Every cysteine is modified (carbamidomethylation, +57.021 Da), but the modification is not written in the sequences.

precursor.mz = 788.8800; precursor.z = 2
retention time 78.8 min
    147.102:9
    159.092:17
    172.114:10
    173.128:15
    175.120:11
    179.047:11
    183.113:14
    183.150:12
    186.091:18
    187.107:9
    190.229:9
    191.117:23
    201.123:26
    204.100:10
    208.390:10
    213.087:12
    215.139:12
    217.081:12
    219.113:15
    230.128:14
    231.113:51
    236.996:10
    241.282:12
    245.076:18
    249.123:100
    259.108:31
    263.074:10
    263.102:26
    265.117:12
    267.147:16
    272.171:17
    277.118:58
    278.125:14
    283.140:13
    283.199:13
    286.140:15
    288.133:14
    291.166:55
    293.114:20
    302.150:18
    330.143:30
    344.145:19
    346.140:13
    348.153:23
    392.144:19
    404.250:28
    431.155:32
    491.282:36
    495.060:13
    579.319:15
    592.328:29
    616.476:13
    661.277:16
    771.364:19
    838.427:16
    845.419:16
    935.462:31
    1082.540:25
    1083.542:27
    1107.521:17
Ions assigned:
* 291.166 = y3
* 404.250 = y4
* 491.282 = y5
* 592.328 = y6
* 935.462 = y9
* 1082.540 = y10
* 277.118 = b2
* 348.153 = b3
* 187.107 = y2-NH3
* 259.108 = b2-H2O
* 330.143 = b3-H2O
* 249.123 = a2
* 344.145 = internal DEV
* 392.144 = internal FDE
* 1083.542 = y10 isotope
Putative peptide: EFAFFDEVTSISGK (99%)
Calculated mass: 1575.7457 Da
Mass error: -0.2 ppm
Share of listed intensity explained: 42%
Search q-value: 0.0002
Source protein: 1-phosphatidylinositol 4-kinase (MMYC01_201033, A0A175WD41)
Protein's organism: Madurella mycetomatis
Residues the ladder does not order: E1-F2, D6-V8, S12-K14

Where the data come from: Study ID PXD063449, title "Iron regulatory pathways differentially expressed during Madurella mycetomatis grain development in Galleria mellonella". Source organism: Madurella mycetomatis. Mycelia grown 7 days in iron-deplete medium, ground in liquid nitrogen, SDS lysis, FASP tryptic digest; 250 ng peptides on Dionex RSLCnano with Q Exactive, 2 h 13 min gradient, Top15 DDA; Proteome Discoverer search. The sample: strain: MM55; material: mycelia; treatment: iron limitation; time: 7 days; medium: iron-deplete yeast nitrogen base with glucose and glutamine, pH 6.5; extract: SDS lysate, FASP tryptic digest. enzyme=trypsin. Instrument: Q Exactive, HCD.